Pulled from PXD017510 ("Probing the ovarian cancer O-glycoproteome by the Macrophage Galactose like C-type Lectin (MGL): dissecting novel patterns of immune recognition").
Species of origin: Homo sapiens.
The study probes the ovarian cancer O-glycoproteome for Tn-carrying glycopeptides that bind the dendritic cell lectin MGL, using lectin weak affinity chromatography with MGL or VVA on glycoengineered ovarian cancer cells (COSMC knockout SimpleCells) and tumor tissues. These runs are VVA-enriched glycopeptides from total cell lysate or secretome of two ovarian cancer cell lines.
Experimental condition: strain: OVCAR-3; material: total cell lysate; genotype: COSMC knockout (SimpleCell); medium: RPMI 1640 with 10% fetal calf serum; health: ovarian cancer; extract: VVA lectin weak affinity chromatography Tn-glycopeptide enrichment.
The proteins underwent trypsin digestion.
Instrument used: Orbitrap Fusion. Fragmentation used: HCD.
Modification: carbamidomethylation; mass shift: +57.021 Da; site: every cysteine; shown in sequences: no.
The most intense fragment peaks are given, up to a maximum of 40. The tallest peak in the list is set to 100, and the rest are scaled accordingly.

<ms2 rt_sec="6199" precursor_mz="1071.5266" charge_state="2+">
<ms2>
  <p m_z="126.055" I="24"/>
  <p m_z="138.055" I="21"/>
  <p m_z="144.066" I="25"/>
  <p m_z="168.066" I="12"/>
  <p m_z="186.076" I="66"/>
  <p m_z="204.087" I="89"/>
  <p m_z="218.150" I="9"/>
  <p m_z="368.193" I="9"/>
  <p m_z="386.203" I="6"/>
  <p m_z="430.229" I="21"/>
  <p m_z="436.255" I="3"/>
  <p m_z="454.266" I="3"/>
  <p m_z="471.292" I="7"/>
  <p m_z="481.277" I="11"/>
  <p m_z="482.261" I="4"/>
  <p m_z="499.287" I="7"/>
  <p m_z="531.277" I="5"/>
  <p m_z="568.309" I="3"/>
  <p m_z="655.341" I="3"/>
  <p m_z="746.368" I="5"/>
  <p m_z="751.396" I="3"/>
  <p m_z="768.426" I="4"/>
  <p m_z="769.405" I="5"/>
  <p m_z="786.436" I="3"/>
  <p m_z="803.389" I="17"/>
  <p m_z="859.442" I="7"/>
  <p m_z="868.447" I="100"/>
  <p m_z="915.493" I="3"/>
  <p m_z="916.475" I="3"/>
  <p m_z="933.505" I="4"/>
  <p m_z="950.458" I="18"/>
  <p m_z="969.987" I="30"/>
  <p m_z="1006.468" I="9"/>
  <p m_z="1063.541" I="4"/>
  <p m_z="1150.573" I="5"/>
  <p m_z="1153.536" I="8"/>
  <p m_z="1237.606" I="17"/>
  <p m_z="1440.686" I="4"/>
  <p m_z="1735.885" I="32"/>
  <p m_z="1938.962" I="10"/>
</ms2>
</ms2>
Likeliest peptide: LGNTISSLFGGGTTPDAK and O-linked sugar of composition HexNAc2 (+406.159 Da), position not fixed by the fragments, 90%
Precursor neutral mass: 2141.039 Da
Annotated peaks: 138.055 [ox HexNAc fragment] | 144.066 [ox HexNAc fragment] | 168.066 [ox HexNAc-2H2O] | 186.076 [ox HexNAc-H2O] | 204.087 [ox HexNAc] | 218.150 [y2] | 368.193 [b4-H2O] | 386.203 [b4] | 430.229 [y4] | 471.292 [a5] | 481.277 [b5-H2O] | 482.261 [b5-NH3] | 499.287 [b5] | 531.277 [y5] | 568.309 [b6-H2O] | 655.341 [b7-H2O] | 746.368 [y8] | 768.426 [b8-H2O] | 769.405 [b8-NH3] | 786.436 [b8] | 803.389 [y9] | 868.447 [Y0++] | 915.493 [b9-H2O] | 916.475 [b9-NH3] | 933.505 [b9] | 950.458 [y10] | 969.987 [Y1++] | 1063.541 [y11] | 1150.573 [y12] | 1237.606 [y13] | 1735.885 [Y0] | 1938.962 [Y1]